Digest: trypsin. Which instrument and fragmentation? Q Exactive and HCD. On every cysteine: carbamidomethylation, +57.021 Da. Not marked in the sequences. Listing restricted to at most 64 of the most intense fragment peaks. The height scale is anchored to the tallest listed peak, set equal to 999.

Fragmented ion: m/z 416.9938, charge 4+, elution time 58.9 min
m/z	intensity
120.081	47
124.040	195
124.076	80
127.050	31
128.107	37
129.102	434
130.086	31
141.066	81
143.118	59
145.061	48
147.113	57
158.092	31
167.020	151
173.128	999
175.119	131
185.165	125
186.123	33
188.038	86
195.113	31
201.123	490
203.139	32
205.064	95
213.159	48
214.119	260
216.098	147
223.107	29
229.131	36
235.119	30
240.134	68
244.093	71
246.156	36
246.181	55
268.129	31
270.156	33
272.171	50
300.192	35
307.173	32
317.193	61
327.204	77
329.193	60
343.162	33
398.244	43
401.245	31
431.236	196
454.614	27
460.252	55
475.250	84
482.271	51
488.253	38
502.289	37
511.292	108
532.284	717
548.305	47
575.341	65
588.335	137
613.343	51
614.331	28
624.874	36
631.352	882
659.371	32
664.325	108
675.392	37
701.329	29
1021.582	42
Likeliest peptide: GM(+15.99)VLVKPNSIKPHTK
ID confidence: 90%
Mods: oxidation on M2; Elemental formula: C74H129N21O20S; Intensity explained: 15%; Order taken from the database: G1-M2, P7-K11, P12-T14
Fragment assignments:
y1-H2O	129.102
y9²⁺	511.292
b2	205.064
b2-CH4SO	141.066
b3-CH4SO	240.134
y10²⁺	575.341
y1	147.113
y4	482.271
y9	1021.582
y9-H2O²⁺	502.289
y11²⁺	624.874
y1-NH3	130.086
y12³⁺	454.614